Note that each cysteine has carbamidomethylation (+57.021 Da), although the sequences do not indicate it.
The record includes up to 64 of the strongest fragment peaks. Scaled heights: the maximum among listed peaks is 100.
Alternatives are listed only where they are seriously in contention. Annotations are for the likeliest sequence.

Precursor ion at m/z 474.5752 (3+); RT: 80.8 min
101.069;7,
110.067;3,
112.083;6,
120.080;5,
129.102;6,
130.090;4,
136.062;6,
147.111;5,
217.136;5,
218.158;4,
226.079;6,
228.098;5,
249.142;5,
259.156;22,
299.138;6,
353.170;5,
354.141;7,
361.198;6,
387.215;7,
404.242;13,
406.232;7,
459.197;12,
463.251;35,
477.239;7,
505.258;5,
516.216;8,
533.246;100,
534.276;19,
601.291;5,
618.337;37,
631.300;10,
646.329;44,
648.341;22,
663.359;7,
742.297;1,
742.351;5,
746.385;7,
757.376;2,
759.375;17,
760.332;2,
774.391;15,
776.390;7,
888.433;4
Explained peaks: y1+ = 147.11; y4+ = 406.23; y5+ = 463.25; y8+ = 776.39; b3+ = 361.20; b5+ = 533.25; b6+ = 646.33; b7+ = 774.39; b8+ = 888.43; y1-H2O+ = 129.10; y7-NH3+ = 631.30; b4-NH3+ = 459.20; b5-NH3+ = 516.22; a6+ = 618.34; Imm-F = 120.08
Top candidate: RFGDGLQNAGSTAK, 99%
Modified residues: none
Chemical formula: C59H96N20O21
Monoisotopic mass: 1420.7059 Da
Share of listed intensity explained: 59%
Measured neutral mass: 1420.704 Da
Residues whose order the peaks leave open: R1-G3, D4-G5, S11-A13

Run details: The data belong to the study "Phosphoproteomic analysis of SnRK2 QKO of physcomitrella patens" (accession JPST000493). The sample: organism: Physcomitrella patens. Digested with trypsin. Spectra were acquired on TripleTOF 5600.